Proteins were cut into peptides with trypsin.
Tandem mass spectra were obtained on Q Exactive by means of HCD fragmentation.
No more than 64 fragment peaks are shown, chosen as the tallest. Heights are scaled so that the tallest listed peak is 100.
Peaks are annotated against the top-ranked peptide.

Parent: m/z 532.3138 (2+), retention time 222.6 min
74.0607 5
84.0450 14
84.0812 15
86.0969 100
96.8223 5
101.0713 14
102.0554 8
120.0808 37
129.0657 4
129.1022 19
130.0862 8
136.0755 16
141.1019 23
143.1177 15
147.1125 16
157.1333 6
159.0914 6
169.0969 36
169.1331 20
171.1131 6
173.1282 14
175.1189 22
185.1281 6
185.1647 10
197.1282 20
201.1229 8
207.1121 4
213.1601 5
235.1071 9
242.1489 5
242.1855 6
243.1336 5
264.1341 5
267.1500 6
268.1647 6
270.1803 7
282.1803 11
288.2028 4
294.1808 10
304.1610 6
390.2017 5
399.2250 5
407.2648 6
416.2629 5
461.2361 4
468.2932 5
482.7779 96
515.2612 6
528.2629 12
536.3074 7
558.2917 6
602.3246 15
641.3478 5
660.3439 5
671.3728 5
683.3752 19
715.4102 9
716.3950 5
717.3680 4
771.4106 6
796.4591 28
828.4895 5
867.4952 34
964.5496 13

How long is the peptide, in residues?
Peptide length = 9 residues.

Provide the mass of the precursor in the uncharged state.
1062.613 Da. Working: subtract the proton mass 1.00728 from the m/z, then multiply by 2.

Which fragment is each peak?
imm E-H2O 84.0450; imm K-NH3 84.0812; imm L/I 86.0969; imm E 102.0554; imm F 120.0808; y1-H2O 129.1022; y1-NH3 130.0862; int(PA-CO) 141.1019; y1 147.1125; int(AL-CO) 157.1333; int(PA) 169.0969; a2 169.1331; int(AL) 185.1281; b2 197.1282; int(EL) 243.1336; b3 268.1647; int(PAL) 282.1803; y2 294.1808; int(LFE) 390.2017; y3 407.2648; int(ALFE) 461.2361; y8 2+ 482.7779; y4 536.3074; int(PALFE) 558.2917; int(PALFEL) 671.3728; y5 683.3752; y6 796.4591; y7 867.4952; y8 964.5496

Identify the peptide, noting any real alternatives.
{"VPALFELFK": "99%"}

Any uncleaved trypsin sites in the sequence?
Zero missed sites.